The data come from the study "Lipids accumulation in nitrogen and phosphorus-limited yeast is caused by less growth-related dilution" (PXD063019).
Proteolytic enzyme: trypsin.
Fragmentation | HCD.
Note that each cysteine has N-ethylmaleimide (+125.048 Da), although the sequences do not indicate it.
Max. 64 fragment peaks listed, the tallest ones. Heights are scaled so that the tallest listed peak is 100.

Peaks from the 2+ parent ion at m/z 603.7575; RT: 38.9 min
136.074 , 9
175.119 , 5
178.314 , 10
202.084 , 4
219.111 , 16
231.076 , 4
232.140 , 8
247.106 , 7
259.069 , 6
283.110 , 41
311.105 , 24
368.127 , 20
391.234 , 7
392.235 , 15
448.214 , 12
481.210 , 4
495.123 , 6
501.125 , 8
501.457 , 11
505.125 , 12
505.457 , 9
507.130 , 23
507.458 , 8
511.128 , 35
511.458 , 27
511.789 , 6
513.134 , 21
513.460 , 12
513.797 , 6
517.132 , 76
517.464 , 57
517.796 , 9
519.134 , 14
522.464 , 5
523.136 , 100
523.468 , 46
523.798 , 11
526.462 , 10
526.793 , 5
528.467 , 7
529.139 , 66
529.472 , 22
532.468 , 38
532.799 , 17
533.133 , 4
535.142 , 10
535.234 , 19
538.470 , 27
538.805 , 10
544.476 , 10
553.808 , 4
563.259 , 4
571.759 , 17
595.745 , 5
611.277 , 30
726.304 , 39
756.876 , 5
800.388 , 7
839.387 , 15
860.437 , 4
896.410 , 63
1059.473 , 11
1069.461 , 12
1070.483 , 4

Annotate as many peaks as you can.
175.119 [y1 +R] | 232.140 [y2 +G] | 448.214 [y4 +SE] | 611.277 [y5 +Y] | 726.304 [y6 +D] | 839.387 [y7 +L] | 896.410 [y8 +G] | 1059.473 [y9 +Y] | 311.105 [b2 +M[Oxidation]Y] | 368.127 [b3 +G] | 481.210 [b4 +L] | 247.106 [b2-CH4SO] | 283.110 [a2] | 571.759 [prec-CH4SO++] | 136.074 [immonium Y]

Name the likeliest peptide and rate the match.
M[Oxidation]YGLDYSEGR
Match confidence: high

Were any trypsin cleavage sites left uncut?
None were missed.

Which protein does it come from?
Bromo domain-containing protein (Rt10032_c09g3796, A0A511KHC4, Rhodotorula toruloides), residues 341 to 350 (not unique: other genes encoding it, 2).

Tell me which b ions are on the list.
b2, b3 and b4.

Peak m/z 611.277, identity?
m/z 611.277 represents y5, namely the last 5 residues (YSEGR), charge 1+.